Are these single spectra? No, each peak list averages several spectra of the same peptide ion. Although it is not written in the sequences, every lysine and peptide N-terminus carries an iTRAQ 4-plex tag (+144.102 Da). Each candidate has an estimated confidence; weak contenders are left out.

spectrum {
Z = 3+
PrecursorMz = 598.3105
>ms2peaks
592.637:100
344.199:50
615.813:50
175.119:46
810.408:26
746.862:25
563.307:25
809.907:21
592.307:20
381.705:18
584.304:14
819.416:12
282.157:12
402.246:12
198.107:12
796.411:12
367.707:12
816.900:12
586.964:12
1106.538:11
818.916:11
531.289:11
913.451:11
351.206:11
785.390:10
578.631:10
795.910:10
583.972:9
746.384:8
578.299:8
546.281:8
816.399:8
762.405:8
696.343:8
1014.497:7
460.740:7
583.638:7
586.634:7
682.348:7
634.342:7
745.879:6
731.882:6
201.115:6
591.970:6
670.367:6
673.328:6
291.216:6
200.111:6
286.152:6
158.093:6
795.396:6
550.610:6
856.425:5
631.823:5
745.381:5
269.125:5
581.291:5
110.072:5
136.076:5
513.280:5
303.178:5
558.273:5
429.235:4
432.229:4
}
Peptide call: RFDAQTGADREVQR [very high]
Modifications: only the fixed ones | Calculated monoisotopic mass: 1791.9098 Da | Share of listed intensity explained: 70% | Order taken from the database: A8-D9
Annotation: y1-17 158.09, y1 175.12, b3^2 282.16, y2-17 286.15, y2 303.18, y5^2 344.20, b5^2 381.71, y3 402.25, b6^2 432.23, b7^2 460.74, y4-18 513.28, y4 531.29, b3-17 546.28, b3 563.31, prec-18^3 592.31, prec-17^3 592.64, y11^2 615.81, b10^2 631.82, b4 634.34, y5-17 670.37, y12^2 673.33, b11^2 696.34, b5-17 745.38, b12^2 745.88, b12^2 M+1 746.38, y13^2 746.86, b5 762.41, y6-17 785.39, b13^2 809.91, b13^2 M+1 810.41, y7-17 856.43, y8-17 913.45, y9-17 1014.50, b9 1106.54

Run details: Taxon: Plasmodium falciparum. Fragmentation mode: HCD.